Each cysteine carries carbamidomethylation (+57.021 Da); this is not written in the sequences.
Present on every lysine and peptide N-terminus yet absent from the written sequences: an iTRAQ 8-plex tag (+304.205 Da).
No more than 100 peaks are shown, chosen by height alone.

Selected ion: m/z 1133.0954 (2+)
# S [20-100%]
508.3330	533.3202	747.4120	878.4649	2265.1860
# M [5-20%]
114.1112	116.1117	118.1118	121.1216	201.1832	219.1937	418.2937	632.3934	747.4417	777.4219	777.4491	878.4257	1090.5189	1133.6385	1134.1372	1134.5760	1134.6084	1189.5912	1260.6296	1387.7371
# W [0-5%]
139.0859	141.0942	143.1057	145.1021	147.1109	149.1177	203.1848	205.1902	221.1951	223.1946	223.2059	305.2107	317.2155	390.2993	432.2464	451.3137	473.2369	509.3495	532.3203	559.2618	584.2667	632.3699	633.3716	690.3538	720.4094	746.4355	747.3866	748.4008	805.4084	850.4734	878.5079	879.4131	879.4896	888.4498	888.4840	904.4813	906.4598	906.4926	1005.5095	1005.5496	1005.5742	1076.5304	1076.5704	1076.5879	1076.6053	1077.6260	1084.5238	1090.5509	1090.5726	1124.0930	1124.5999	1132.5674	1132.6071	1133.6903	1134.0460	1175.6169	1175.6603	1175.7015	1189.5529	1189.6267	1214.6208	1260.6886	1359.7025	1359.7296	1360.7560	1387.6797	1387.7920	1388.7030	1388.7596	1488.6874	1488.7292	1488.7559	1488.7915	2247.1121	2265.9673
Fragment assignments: 451.3137 is y1 +K, 508.3330 is y2 +G, 720.4094 is y4 +PD, 777.4491 is y5 +G, 906.4926 is y6 +E, 1005.5496 is y7 +V, 1076.5879 is y8 +A, 1175.6603 is y9 +V, 1387.7371 is y11 +PD, 418.2937 is b1 +L, 533.3202 is b2 +D, 632.3934 is b3 +V, 747.4120 is b4 +D, 878.4649 is b5 +M, 1090.5509 is b7 +PD, 1189.5912 is b8 +V, 1260.6296 is b9 +A, 1359.7025 is b10 +V, 1488.7559 is b11 +E, 888.4840 is y6-18, 390.2993 is a1, 1124.0930 is parent-18^2, 2265.1860 is parent, 305.2107 is intact tag, 114.1112 is tag reporter, 116.1117 is tag reporter, 118.1118 is tag reporter, 121.1216 is tag reporter, 1124.5999 is parent-18^2 isotope
Leading candidate: LDVDMPDVAVEGPDGK - near certain
Mods: only the fixed ones; Elemental formula: C84[13C]14H161N23[15N]2O33S; Theoretical neutral mass: 2264.1820 Da; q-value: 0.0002; Precursor neutral mass: 2264.176 Da

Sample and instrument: The sample was taken from Felis catus. Conditions of this sample: time: 7 days post-infection. Proteolysis: trypsin. Measurements were performed with TripleTOF 5600 as the instrument.